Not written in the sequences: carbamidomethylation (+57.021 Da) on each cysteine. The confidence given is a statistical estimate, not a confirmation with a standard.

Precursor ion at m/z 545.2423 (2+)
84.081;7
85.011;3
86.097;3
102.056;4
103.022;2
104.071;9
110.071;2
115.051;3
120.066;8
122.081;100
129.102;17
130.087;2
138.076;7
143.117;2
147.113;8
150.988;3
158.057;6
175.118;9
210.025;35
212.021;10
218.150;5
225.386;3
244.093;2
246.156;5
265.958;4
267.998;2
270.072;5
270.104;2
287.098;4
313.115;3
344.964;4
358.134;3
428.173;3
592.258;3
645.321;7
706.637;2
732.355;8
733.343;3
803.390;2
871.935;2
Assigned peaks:
y1 147.113
y2 218.150
y6 645.321
y7 732.355
y8 803.390
b1 158.057
b2 287.098
b3 358.134
y1-18 129.102
y1-17 130.087
b2-17 270.072
Imm-K-17 84.081
Imm-E 102.056
Top candidate: [Carbamyl]-NEASPNTDAK
How sure: probable, 90%
Competing matches: none close
Modifications: carbamylation on the N-terminus | Chemical formula: C42H68N14O20 | Monoisotopic mass: 1088.4734 Da | Share of listed intensity explained: 25% | Protein match: ATP-dependent 6-phosphofructokinase subunit alpha (PFK1, P16861) | Organism: Saccharomyces cerevisiae | Order not fixed by the main ion series: P5-D8

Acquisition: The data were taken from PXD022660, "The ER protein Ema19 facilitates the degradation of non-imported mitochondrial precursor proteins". The study covers Chlamydomonas reinhardtii and Saccharomyces cerevisiae. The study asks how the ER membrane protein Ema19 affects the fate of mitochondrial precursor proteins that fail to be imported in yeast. Sample conditions: material: cell lysate; medium: full medium with 2% glucose; extract: GFP-Trap co-immunoprecipitation, on-bead tryptic digest. Peptides were produced with trypsin as the protease. The experiment used Q Exactive HF as its mass spectrometer. Fragment m/z values are singly charged equivalents where a charge could be assigned, and as recorded otherwise.